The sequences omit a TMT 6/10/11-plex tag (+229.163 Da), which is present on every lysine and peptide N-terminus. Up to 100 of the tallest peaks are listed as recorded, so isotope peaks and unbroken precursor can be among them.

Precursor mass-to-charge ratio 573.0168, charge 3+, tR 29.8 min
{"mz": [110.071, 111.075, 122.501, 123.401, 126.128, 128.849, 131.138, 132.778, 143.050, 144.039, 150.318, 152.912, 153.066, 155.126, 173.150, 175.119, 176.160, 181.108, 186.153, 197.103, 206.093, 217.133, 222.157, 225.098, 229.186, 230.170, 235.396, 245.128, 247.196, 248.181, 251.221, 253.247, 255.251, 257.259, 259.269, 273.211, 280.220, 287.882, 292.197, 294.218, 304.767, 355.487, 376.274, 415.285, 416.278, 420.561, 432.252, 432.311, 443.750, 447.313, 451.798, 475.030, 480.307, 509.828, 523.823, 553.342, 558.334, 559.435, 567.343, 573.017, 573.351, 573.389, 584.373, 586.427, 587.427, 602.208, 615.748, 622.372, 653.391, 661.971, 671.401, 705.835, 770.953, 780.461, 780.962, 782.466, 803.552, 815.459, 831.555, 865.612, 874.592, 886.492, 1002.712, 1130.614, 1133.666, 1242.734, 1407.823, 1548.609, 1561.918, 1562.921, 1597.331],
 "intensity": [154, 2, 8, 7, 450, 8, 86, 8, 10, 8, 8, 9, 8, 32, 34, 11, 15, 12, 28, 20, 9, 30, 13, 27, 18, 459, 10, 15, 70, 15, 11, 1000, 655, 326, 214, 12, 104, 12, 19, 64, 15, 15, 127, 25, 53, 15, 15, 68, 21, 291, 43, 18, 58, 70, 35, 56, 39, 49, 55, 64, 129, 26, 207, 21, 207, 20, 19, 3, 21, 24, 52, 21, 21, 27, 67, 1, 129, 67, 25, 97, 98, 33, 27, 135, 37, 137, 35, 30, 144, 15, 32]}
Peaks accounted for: 376.27 y1 +K, 447.31 y2 +A, 584.37 y3 +H, 671.40 y4 +S, 815.46 y6 +GS, 886.49 y7 +A, 443.75 y7++, 1130.61 y9 +PF, 587.43 b1 +K, 294.22 b1++, 831.56 b3 +PF, 416.28 b3++, 451.80 b4++ +A, 480.31 b5++ +G, 523.82 b6++ +S, 1133.67 b7 +S, 567.34 b7++, 653.39 y4-H2O, 558.33 b7-H2O++, 559.44 a1, 803.55 a3, 573.02 precursor+++, 110.07 imm(H), 230.17 tag ion, 126.13 reporter ion, 131.14 reporter ion, 111.08 imm(H) M+1, 573.35 precursor+++ M+1
Top hit: KPFAGSSHAK (confidence 99%)
Modified residues: only the fixed ones; Precursor mass error: -0.3 ppm; Matched intensity: 44%; Observed mass: 1716.029 Da; Stretches of unproven order: P2-F3

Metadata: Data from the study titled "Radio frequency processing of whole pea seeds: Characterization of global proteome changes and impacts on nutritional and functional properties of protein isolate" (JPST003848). Taxon: Lathyrus oleraceus subsp. oleraceus. Recorded for this sample: material: seed protein isolate. The digestion used trypsin. Data acquired on Q Exactive.